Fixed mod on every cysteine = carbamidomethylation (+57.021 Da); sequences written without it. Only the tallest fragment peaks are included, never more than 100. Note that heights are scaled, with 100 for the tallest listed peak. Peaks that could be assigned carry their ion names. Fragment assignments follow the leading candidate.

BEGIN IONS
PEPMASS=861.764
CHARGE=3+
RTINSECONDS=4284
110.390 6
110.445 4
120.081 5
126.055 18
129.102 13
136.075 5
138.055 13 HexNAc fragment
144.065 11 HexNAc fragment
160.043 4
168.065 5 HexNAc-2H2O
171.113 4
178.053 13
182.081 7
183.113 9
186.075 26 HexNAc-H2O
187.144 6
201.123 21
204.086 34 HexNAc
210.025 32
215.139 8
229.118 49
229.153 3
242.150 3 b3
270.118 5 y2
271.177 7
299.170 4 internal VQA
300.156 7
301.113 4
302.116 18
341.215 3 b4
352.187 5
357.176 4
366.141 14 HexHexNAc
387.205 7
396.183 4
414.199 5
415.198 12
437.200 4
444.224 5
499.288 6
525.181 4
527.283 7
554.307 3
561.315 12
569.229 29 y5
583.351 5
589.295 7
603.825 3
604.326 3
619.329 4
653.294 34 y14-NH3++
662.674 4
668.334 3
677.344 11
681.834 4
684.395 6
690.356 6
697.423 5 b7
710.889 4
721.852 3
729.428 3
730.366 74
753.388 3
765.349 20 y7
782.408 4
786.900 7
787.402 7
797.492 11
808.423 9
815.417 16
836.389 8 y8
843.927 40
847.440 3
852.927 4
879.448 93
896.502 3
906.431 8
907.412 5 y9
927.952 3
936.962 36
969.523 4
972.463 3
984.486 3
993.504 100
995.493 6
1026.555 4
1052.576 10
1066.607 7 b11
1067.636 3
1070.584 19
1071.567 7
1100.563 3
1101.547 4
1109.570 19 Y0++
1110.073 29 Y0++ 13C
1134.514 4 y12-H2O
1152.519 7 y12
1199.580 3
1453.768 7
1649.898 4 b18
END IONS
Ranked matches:
- AGLVEKVQAAVGTSAAPVPSDNH with O-linked sugar of composition HexNAc1Hex1 (+365.132 Da) (unlocalised) (prob. 90%)
Measured neutral mass: 2582.270 Da

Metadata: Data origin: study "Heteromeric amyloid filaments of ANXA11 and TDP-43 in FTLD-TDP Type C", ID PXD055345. Sample species: Homo sapiens. The peptides result from digestion with chymotrypsin. MS/MS on Q Exactive Plus, fragmentation by HCD.